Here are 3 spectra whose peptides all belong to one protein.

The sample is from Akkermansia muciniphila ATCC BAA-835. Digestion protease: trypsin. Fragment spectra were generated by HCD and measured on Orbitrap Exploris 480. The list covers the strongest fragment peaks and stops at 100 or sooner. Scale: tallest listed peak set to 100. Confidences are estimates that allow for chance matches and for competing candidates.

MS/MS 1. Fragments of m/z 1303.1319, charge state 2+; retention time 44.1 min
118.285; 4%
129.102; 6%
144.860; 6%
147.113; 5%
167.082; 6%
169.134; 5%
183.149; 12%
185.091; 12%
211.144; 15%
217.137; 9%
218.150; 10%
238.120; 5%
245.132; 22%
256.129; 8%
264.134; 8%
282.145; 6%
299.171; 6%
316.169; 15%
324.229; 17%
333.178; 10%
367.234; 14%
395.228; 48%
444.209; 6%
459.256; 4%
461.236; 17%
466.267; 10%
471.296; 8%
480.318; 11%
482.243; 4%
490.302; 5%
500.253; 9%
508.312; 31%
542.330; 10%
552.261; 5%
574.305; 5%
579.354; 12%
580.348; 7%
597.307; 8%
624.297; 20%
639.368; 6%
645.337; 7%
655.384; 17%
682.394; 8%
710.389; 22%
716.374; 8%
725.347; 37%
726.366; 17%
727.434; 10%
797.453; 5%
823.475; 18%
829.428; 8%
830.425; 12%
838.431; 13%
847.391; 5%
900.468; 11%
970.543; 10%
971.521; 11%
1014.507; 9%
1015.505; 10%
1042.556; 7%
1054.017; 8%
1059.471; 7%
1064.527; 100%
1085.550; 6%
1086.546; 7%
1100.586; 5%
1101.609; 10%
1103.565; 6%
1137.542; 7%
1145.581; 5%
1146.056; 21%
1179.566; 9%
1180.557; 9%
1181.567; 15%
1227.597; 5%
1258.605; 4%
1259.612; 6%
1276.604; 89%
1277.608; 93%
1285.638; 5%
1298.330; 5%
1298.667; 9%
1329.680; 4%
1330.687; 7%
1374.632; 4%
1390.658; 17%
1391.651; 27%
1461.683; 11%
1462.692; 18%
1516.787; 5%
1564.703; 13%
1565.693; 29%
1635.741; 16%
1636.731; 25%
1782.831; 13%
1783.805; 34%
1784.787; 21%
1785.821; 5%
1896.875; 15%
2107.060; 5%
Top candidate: LMAPSPIIFACANPDPEITYQDAK
Probability: 0.90
Also possible: -
Peaks accounted for: y1-H2O (129.10); y1 (147.11); a2 (217.14); y2 (218.15); internal APS-H2O (238.12); b2 (245.13); internal APS (256.13); internal PSP-H2O (264.13); internal PSP (282.15); b3 (316.17); internal PII (324.23); y3 (333.18); internal PSPI (395.23); y4-NH3 (444.21); y4 (461.24); internal PIIF (471.30); b5-H2O (482.24); b5 (500.25); internal PSPII (508.31); b6 (597.31); y5 (624.30); internal PSPIIF (655.38); a7 (682.39); b7 (710.39); y6 (725.35); b8 (823.48); y7 (838.43); b9 (970.54); y9 (1064.53); y10 (1179.57); y11-H2O (1258.61); y11-H2O 13C (1259.61); y11 (1276.60); y11 13C (1277.61); b13 (1329.68); b13 13C (1330.69); y12 (1390.66); y12 13C (1391.65); y13 (1461.68); y13 13C (1462.69); y14 (1564.70); y15 (1635.74); y15 13C (1636.73)

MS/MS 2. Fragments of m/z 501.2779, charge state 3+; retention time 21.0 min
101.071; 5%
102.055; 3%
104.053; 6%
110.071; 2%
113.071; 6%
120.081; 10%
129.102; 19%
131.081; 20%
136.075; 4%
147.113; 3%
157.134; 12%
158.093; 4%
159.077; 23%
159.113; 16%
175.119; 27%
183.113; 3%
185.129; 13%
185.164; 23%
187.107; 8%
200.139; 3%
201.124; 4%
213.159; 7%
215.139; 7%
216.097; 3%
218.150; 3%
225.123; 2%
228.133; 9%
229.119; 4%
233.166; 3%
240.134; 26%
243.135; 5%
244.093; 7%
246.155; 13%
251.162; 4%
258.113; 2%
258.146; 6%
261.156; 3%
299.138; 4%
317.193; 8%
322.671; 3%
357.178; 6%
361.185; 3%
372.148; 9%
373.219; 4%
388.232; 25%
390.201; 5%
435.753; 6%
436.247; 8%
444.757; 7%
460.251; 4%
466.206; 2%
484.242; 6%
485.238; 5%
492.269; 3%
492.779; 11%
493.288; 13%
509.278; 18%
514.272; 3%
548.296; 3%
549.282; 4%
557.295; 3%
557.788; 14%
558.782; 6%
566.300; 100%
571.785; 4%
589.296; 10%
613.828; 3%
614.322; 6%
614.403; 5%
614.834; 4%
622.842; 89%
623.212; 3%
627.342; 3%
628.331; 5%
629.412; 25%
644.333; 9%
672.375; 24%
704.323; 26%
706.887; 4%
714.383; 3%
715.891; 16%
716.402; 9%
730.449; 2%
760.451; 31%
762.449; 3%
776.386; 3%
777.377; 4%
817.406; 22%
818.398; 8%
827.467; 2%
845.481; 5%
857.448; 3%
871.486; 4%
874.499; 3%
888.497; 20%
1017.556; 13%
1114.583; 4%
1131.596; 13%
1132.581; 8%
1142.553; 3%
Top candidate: ASVINEQMKIAAAR
Probability: 0.99
Also possible: -
Peaks accounted for: Q immonium (101.07); E immonium (102.06); M immonium (104.05); a2 (131.08); y1-NH3 (158.09); b2 (159.08); internal SV-CO (159.11); y1 (175.12); internal VI-CO (185.16); internal SV (187.11); internal IN-CO (200.14); internal VI (213.16); internal NE-CO (216.10); internal IN (228.13); b3-H2O (240.13); internal NE (244.09); y2 (246.16); y5 2+ (251.16); b3 (258.15); y3 (317.19); internal INE (357.18); y4 (388.23); y8-NH3 2+ (436.25); y8 2+ (444.76); internal INEQ (485.24); y9 2+ (509.28); b10-NH3 2+ (549.28); y10-H2O 2+ (557.30); y10-NH3 2+ (557.79); y10 2+ (566.30); y11-H2O 2+ (613.83); b6 (614.32); y11 2+ (622.84); y6 (629.41); y12 2+ (672.38); y13-H2O 2+ (706.89); y13 2+ (715.89); y7 (760.45); y8-NH3 (871.49); y8 (888.50); y9 (1017.56); b10 (1114.58); y10 (1131.60)
Looks chimeric with: LAIDEVDAR [z=2] - b2 (185.13); y3 (361.19); y4 (460.25); y5 (589.30); y6 (704.32); y7 (817.41)

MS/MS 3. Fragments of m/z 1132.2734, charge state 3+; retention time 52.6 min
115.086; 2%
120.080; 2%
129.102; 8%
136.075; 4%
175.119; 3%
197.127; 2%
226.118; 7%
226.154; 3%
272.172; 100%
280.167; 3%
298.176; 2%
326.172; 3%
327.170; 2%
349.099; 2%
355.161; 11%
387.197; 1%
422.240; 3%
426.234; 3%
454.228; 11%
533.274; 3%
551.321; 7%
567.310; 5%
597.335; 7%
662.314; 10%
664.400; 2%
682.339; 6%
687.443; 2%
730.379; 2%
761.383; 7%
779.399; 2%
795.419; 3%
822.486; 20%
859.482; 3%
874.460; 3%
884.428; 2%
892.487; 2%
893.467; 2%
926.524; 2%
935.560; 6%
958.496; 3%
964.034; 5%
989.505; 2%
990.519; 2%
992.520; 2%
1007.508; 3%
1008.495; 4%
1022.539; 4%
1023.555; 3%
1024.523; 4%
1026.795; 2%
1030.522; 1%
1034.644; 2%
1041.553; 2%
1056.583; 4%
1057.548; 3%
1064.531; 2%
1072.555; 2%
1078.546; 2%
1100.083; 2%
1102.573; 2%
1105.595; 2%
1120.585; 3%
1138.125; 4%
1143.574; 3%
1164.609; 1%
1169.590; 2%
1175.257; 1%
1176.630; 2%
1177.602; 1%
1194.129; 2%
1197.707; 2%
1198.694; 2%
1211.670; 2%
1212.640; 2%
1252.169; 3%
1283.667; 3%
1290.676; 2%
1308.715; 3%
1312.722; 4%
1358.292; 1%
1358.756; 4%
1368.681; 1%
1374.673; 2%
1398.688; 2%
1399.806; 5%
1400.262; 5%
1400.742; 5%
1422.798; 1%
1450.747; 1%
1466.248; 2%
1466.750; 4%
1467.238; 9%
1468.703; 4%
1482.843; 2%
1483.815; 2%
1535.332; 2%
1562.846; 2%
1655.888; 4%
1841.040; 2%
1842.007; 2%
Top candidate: EPVPQEVIDLYGGAPLSFGIDYVIPKPIDPR
Probability: 0.99
Also possible: -
Peaks accounted for: F immonium (120.08); Y immonium (136.08); y1 (175.12); internal PV (197.13); internal PQ (226.12); internal PK (226.15); y2 (272.17); a3 (298.18); b3 (326.17); internal PQE (355.16); y3 (387.20); internal PVPQ (422.24); internal VPQE (454.23); b5-H2O (533.27); internal PKPID (551.32); y5 (597.34); b6-H2O (662.31); internal PQEVID (682.34); b7-H2O (761.38); b7 (779.40); y7 (822.49); b8-H2O (874.46); b8 (892.49); y8 (935.56); y17 2+ (964.03); b9-H2O (989.51); b9 (1007.51); y9 (1034.64); y20 2+ (1056.58); b10-H2O (1102.57); b10 (1120.59); y21 2+ (1138.13); y10 (1197.71); y23 2+ (1252.17); b11 (1283.67); y24 2+ (1308.72); y11 (1312.72); b14-H2O (1450.75); b14 (1468.70); y13 (1482.84); y28 2+ (1535.33)

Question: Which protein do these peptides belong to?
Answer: Malate dehydrogenase (Oxaloacetate-decarboxylating) (NADP(+)) (Amuc_2106, B2UPN7).

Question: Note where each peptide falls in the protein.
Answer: LMAPSPIIFACANPDPEITYQDAK (273-296), ASVINEQMKIAAAR (333-346), EPVPQEVIDLYGGAPLSFGIDYVIPKPIDPR (354-384).

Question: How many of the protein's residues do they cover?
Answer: 69 of 436 residues; coverage 16%.